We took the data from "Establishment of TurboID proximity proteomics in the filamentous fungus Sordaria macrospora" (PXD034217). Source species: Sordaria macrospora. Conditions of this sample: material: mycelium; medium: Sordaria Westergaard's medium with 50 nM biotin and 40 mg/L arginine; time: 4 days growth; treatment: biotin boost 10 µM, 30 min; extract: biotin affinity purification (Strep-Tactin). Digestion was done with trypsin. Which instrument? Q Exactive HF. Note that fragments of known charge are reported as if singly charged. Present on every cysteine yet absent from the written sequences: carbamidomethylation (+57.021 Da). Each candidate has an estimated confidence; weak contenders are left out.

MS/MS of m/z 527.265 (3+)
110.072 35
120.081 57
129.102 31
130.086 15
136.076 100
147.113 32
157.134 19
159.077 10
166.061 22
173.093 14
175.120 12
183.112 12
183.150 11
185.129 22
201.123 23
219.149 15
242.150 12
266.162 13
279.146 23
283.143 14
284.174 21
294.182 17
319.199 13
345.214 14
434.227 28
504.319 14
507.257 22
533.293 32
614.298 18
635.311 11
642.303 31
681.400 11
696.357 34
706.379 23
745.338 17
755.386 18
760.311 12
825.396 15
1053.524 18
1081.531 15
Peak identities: y(1) 147.113, y(3) 319.199, y(4) 434.227, y(5) 533.293, y(6) 696.357, y(7) 825.396, b(2) 185.129, b(8) 755.386, y(1)-H2O 129.102, y(1)-NH3 130.086, y(2)-NH3 201.123, a(2) 157.134, int(TA) 173.093, imm Y 136.076
Peptide: LALEEAGAEYVDTAK 0.99
Modifications: none | Formula: C69H110N16O26 | Calculated mass: 1578.7777 Da | From protein: Glutathione S-transferase (SMACR_12864, A0A8S8ZIX0) | Location: 104-118 | Taxon: Sordaria macrospora